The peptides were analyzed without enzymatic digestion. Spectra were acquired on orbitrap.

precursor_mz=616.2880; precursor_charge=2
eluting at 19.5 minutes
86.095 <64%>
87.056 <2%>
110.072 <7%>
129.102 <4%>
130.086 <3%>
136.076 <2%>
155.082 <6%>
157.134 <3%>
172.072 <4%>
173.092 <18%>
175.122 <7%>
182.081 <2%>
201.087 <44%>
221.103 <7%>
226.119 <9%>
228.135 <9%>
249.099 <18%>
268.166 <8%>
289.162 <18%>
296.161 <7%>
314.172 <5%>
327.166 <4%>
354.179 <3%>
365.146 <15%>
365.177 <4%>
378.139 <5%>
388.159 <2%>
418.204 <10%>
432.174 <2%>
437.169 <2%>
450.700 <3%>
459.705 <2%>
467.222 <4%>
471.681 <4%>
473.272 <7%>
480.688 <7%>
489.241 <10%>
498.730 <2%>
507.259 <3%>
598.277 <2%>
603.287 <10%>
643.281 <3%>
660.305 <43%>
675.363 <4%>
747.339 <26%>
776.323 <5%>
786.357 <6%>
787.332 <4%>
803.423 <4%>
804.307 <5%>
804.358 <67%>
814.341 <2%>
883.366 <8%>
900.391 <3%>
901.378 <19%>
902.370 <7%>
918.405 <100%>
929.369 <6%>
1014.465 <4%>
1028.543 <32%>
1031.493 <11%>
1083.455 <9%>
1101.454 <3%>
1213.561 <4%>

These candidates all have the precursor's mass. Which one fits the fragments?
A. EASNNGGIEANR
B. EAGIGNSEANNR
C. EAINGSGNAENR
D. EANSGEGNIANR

C fits best. Compare the matched b and y ions: 5 for A, 6 for B, 13 for C and 4 for D.

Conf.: 0.99
Labelled peaks: 86.095 L/I immonium | 87.056 N immonium | 172.072 int(NG) | 173.092 a(2) | 175.122 y(1) | 201.087 b(2) | 228.135 int(IN) | 289.162 y(2) | 296.161 b(3)-H2O | 314.172 b(3) | 418.204 y(3) | 450.700 y(9)-H2O²⁺ | 459.705 y(9)²⁺ | 467.222 b(5)-H2O | 489.241 y(4) | 603.287 y(5) | 643.281 y(6)-NH3 | 660.305 y(6) | 747.339 y(7) | 786.357 y(8)-H2O | 787.332 y(8)-NH3 | 804.358 y(8) | 900.391 y(9)-H2O | 901.378 y(9)-NH3 | 918.405 y(9) | 1014.465 y(10)-NH3 | 1031.493 y(10)